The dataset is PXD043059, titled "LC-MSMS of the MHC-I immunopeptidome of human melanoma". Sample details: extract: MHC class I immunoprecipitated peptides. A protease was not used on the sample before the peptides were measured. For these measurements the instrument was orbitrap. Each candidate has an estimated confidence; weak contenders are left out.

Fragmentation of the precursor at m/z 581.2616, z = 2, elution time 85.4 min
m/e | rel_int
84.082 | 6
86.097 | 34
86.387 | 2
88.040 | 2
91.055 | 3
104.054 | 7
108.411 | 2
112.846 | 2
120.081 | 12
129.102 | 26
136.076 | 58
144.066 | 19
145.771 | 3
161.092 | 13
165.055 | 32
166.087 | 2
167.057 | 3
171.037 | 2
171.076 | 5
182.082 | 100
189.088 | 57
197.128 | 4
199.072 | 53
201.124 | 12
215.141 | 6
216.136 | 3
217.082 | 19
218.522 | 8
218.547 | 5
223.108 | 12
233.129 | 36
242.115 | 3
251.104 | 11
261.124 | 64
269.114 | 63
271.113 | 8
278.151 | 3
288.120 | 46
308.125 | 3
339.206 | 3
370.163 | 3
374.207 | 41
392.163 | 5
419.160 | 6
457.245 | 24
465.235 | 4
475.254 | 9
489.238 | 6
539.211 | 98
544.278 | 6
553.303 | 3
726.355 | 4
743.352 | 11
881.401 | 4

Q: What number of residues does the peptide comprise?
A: Residues: 10.

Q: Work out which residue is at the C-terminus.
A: Tyrosine [Y].

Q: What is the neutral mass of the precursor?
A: The m/z less the proton mass (1.00728), all multiplied by 2, is 1160.509 Da.

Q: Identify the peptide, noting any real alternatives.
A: DTAMPYLTSY
Reliability: near certain, 99%

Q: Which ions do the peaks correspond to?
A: {"182.08": "y1", "261.12": "int. PY", "269.11": "y2", "136.08": "imm. Y", "189.09": "a2", "199.07": "b2-H2O", "288.12": "b3", "374.21": "int. PYL", "233.13": "int. PY-CO", "86.10": "imm. L/I", "217.08": "b2", "251.10": "y2-H2O", "475.25": "int. PYLT", "104.05": "imm. M", "215.14": "int. LT", "419.16": "b4", "392.16": "int. MPY", "465.24": "y4-H2O", "197.13": "int. LT-H2O", "370.16": "y3", "88.04": "a1"}

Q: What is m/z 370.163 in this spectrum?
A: mz=370.163; ion=y3; description=the last 3 residues (TSY), charge 1+

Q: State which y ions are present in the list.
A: y1, y2 and y3.

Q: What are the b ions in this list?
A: b2, b3 and b4.

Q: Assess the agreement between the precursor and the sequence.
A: Theory gives m/z 581.2603; the error is then +2.3 ppm.